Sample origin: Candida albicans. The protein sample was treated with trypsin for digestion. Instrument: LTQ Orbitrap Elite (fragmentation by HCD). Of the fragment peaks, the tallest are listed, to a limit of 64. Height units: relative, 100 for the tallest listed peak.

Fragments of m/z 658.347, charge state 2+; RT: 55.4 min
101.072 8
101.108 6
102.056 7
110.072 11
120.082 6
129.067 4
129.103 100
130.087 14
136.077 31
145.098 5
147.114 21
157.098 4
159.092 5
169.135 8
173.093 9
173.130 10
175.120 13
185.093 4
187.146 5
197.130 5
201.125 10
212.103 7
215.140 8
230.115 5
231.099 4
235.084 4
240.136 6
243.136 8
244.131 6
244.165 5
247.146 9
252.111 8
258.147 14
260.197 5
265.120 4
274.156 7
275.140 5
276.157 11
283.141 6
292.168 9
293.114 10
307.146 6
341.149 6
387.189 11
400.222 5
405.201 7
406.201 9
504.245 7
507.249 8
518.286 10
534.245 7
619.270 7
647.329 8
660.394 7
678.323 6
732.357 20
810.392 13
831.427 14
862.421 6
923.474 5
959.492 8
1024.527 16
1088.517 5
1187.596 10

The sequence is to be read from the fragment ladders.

Since the precursor at m/z 658.347 has charge 2+, its neutral mass is 1314.679 Da.

y series, reading in from the C-terminus, initial value water plus a proton (19.018):
y1 147.114: +128.096 = K
y2 276.157: +129.043 = E
y3 405.201: +129.044 = E
y4 518.286: +113.085 = L/I
y5 647.329: +129.043 = E
y6 810.392: +163.063 = Y
y7 923.474: +113.082 = L/I
y8 1024.527: +101.053 = T
y9 1187.596: +163.069 = Y
How far from the last y ion to MH+? 128.09 = K

The sequence assigned to this spectrum is KYTIYEIEEK, and its computed mass is 1314.671 Da. These steps cannot tell L from I.

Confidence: 0.99
Peak assignments: {"129.10": "y1-H2O", "136.08": "imm(Y)", "147.11": "y1", "1024.53": "y8", "258.15": "y2-H2O", "130.09": "y1-NH3", "810.39": "y6", "387.19": "y3-H2O", "276.16": "y2", "1187.60": "y9", "518.29": "y4", "406.20": "IYE internal", "292.17": "b2", "507.25": "TIYE internal", "647.33": "y5", "102.06": "imm(E)", "405.20": "y3", "274.16": "b2-H2O", "101.11": "a1", "923.47": "y7", "275.14": "b2-NH3"}
Looks chimeric with: GATEQVLDEAER/2 at m/z 659.32, with b2 129.07, y1 175.12, b3 230.12, y4 504.25, y5 619.27, y6 732.36, y7 831.43, y8 959.49